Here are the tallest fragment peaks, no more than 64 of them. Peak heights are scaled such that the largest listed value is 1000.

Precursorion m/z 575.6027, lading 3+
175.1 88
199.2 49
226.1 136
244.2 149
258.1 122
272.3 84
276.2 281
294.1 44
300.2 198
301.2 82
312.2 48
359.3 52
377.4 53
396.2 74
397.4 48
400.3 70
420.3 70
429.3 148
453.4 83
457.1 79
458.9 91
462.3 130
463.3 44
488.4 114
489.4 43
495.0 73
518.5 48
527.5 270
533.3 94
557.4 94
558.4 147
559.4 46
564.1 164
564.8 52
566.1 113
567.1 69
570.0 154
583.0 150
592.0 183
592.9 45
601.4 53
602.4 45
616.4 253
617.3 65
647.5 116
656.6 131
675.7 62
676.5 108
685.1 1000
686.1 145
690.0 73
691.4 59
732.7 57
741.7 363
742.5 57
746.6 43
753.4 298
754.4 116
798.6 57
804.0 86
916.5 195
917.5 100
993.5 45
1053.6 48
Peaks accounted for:
y1	175.1
y3	359.3
y4	488.4
y5	616.4
y6	753.4
y6++	377.4
y7	916.5
y7++	458.9
y8	1053.6
y8++	527.5
y9++	592.0
y10++	656.6
y11++	685.1
y12++	741.7
y13++	798.6
b2	244.2
y9-H2O++	583.0
y10-H2O++	647.5
b2-H2O	226.1
y4 isotope	489.4
y5 isotope	617.3
y6 isotope	754.4
y7 isotope	917.5
Possible peptides:
1) ENLGEEHYHQEALR (confidence 99%)
Monoisotopic mass: 1723.7914 Da | Precursor error: -3.0 ppm | Intensity explained: 53% | Bonds covered: 12 of 13 | Measured neutral mass: 1723.786 Da | Stretches of unproven order: A12-L13

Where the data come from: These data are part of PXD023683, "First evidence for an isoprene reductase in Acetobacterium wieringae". Experimental condition: organism: enrichment culture (Acetobacterium wieringae and Comamonas sp.); material: cells; medium: H2/bicarbonate minimal medium; treatment: isoprene; time: 10 days. Protease for the digest: trypsin. The instrument was Orbitrap Fusion Lumos, and the fragmentation method was HCD. Fragment tolerance: 0.5 m/z.